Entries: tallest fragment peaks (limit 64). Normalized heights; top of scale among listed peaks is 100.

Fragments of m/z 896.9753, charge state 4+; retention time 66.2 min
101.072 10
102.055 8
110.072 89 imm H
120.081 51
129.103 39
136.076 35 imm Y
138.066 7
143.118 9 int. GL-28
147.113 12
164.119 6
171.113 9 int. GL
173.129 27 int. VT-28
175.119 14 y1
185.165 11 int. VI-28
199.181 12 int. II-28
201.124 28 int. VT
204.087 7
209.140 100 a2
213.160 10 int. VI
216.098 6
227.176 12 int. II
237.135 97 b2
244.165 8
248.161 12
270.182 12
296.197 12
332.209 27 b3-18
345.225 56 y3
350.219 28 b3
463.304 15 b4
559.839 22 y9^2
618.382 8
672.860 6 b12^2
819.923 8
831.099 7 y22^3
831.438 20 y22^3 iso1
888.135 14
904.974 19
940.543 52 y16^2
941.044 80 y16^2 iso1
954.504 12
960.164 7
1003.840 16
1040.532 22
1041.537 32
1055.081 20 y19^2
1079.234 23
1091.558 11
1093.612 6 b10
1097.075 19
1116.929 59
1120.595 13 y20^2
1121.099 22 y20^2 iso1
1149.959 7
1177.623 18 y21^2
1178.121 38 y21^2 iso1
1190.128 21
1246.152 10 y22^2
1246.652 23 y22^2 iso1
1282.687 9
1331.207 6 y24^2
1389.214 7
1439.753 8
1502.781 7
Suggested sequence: HVIIIMTDGLHNMGGDPVTVIHDIRYLLDIGR selected as M+1 (strong)
Mods: none | Chemical formula: C159H259N45O45S2 | Theoretical neutral mass: 3582.8803 Da | Intensity explained: 65% | Backbone bonds with an ion: 12 of 31 | Measured neutral mass: 3583.872 Da (M+1 peak)

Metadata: Digest: trypsin. Instrument = Q Exactive HF-X.